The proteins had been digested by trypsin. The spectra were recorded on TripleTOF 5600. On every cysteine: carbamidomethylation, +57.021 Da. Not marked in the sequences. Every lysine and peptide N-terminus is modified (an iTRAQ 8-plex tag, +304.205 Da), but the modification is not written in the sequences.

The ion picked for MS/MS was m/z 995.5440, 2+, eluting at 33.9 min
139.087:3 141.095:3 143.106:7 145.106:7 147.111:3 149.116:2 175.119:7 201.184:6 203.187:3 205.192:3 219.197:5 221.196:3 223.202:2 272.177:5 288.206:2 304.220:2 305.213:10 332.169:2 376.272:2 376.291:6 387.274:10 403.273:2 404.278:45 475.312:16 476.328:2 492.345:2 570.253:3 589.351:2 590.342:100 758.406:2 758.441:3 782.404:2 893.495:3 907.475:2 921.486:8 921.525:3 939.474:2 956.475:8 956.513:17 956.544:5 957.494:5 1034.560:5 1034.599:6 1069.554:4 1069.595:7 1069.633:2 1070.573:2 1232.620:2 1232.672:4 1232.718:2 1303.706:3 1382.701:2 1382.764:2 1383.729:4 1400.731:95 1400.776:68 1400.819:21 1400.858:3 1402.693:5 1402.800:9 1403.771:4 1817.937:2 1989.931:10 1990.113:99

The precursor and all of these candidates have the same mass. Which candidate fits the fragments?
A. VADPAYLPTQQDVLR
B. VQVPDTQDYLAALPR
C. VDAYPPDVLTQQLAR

Answer: A

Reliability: confident
Assigned peaks:
  175.119 y1
  288.206 y2
  305.213 tag ion
  376.291 a1
  387.274 y3
  404.278 b1
  475.312 b2
  570.253 internal PTQQD
  590.342 b3
  758.406 y6
  758.441 b5
  893.495 a6
  921.486 b6
  939.474 y8-NH3
  956.513 y8
  1034.599 b7
  1069.595 y9
  1232.672 b9
  1303.706 y11
  1382.764 y12-H2O
  1383.729 y12-NH3
  1400.776 y12